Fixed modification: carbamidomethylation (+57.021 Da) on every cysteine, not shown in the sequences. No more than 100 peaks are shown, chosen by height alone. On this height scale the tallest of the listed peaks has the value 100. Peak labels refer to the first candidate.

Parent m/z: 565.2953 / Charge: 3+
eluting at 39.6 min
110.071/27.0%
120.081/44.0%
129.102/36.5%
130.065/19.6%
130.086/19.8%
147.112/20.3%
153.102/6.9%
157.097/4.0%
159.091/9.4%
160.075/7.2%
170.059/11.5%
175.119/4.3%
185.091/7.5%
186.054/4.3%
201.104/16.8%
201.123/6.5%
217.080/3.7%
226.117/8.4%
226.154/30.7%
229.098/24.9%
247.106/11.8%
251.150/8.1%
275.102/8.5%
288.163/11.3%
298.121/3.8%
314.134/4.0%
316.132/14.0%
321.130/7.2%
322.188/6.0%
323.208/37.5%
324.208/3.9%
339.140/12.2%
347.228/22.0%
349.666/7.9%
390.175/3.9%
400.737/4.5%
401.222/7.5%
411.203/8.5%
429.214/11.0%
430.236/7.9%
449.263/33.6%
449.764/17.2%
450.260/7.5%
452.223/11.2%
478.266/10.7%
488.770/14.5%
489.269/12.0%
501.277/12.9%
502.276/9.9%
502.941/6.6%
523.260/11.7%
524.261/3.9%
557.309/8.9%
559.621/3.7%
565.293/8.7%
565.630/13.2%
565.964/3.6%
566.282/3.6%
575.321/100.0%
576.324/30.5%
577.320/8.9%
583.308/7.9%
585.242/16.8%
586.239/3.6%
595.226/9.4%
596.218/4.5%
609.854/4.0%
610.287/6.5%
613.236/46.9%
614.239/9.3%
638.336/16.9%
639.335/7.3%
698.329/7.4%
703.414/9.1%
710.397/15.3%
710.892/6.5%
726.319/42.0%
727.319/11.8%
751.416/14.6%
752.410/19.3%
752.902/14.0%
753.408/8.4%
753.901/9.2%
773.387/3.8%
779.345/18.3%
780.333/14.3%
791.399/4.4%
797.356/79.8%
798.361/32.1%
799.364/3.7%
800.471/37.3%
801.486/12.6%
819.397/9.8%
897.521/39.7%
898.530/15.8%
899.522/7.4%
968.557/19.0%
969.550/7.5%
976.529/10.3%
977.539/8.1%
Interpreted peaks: y1 +K at 147.112, y3 +SL at 347.228, y4 +M at 478.266, y5 +P at 575.321, y5^2+ at 288.163, y6 +K at 703.414, y7 +P at 800.471, y7^2+ at 400.737, y8 +P at 897.521, y8^2+ at 449.263, y9 +A at 968.557, y11^2+ +HL at 609.854, b5 at 613.236, b6 +L at 726.319, b7 +A at 797.356, y1-H2O at 129.102, y1-NH3 at 130.086, y5-H2O at 557.309, b5-H2O at 595.226, b7-H2O at 779.345, b7-NH3 at 780.333, b7-H2O^2+ at 390.175, a5 at 585.242, a6 at 698.329, precursor-NH3^3+ at 559.621, precursor^3+ at 565.293, internal PM-CO at 201.104, internal SL at 201.123, internal PK at 226.154, internal PM at 229.098, internal HL at 251.150, internal PMS-H2O at 298.121, internal PMS at 316.132, internal HLA at 322.188, internal PPK at 323.208, internal PMSL at 429.214, internal PPKPMS at 638.336, imm(H) at 110.071, imm(W) at 159.091, internal PPK isotope at 324.208, y8^2+ isotope at 449.764, precursor^3+ isotope at 565.630, precursor^3+ 2nd isotope at 565.964, y5 isotope at 576.324, b5 isotope at 614.239, internal PPKPMS isotope at 639.335, b6 isotope at 727.319, b7 isotope at 798.361, b7 2nd isotope at 799.364, y8 isotope at 898.530
Match: WSSN(deam)HLAPPKPMSLK
Posterior probability: 99%
Molecular formula: C77H120N20O21S
Calculated mass: 1692.8658 Da
Precursor error: -1.0 ppm
Explained intensity: 68%
Cleavages seen: 10 of 14
Neutral mass: 1692.864 Da
Order taken from the database: W1-N4, S13-L14

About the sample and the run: This one is from Homo sapiens. Fragmentation type: HCD.